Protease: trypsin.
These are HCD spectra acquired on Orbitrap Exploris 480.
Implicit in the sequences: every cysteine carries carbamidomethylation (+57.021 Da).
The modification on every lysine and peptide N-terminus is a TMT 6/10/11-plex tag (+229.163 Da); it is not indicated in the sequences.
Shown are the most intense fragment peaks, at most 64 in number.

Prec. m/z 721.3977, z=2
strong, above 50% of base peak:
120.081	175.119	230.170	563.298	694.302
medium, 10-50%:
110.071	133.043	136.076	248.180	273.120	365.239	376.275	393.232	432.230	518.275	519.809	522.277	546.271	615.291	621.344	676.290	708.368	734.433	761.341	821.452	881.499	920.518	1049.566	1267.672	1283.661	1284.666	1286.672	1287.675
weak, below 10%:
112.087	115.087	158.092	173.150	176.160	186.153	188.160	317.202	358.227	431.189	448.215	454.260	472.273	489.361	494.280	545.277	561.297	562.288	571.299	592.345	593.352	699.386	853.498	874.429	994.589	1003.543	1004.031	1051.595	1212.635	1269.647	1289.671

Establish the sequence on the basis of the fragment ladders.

Converting the precursor at m/z 721.3977 (2+) to neutral mass gives 1440.781 Da.

The y ions, taken from the C-terminus, build up from water plus a proton (19.018):
y1 175.119: +156.101 = R
y? 448.215: +273.096 = maybe C(+57.02) + L/I, or S + W; order not shown
y? 561.297: +113.082 = L/I
y? 708.368: +147.071 = F
y? 821.452: +113.084 = L/I
y? 920.518: +99.066 = V
y? 1049.566: +129.048 = E
Last y ion to MH+: 392.22 = Y with the terminal +229.16

b series, reading in from the N-terminus, initial value a proton (1.007):
b1 393.232: +392.225 = Y with the terminal +229.16
b2 522.277: +129.045 = E
b3 621.344: +99.067 = V
b4 734.433: +113.089 = L/I
b5 881.499: +147.066 = F
b6 994.589: +113.090 = L/I
b7 1051.595: +57.006 = G
b9 1267.672: +216.077 = maybe D + T, or E + S; order not shown
The last b ion falls 156.11 short of MH+ minus water, which corresponds to R

From these steps alone: YEVLFLG[gap 216.077]R. Any L could be I.

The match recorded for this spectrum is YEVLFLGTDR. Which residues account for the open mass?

216.077: TD, 216.075 by calculation
Peptide mass: 1440.782 Da (calculated).

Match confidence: secure, 99%
Peak labels:
  112.087 imm(R-NH3)
  120.081 imm(F)
  136.076 imm(Y)
  158.092 y1-NH3
  175.119 y1
  230.170 cleaved tag
  273.120 y2-NH3
  365.239 a1
  393.232 b1
  431.189 y4-NH3
  448.215 y4
  494.280 a2
  522.277 b2
  561.297 y5
  593.352 a3
  621.344 b3
  708.368 y6
  734.433 b4
  821.452 y7
  853.498 a5
  881.499 b5
  920.518 y8
  994.589 b6
  1049.566 y9
  1051.595 b7
  1267.672 b9